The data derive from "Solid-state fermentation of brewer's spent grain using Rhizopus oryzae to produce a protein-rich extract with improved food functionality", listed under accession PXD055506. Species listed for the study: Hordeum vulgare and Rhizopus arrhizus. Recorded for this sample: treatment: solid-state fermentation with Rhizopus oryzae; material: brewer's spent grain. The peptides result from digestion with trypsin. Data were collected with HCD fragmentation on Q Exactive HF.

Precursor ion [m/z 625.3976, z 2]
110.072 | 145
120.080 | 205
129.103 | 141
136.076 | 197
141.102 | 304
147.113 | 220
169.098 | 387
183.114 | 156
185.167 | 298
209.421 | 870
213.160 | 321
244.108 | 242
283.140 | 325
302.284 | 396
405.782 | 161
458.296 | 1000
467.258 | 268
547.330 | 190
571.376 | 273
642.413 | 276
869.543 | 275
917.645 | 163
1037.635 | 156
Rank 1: VLPANIAIPLTK - 0.99
Modified residues: none
Elemental formula: C59H104N14O15
Error: +0.1 ppm
Neutral mass: 1248.781 Da
Annotation:
y_4	458.296
int(PA)	169.098
int(PAN)	283.140
b_2	213.160
int(PA-CO)	141.102
a_2	185.167
y_6	642.413
y_8	869.543
y_5	571.376
int(PANIA)	467.258
y_1	147.113
y_10	1037.635
y_1-H2O	129.103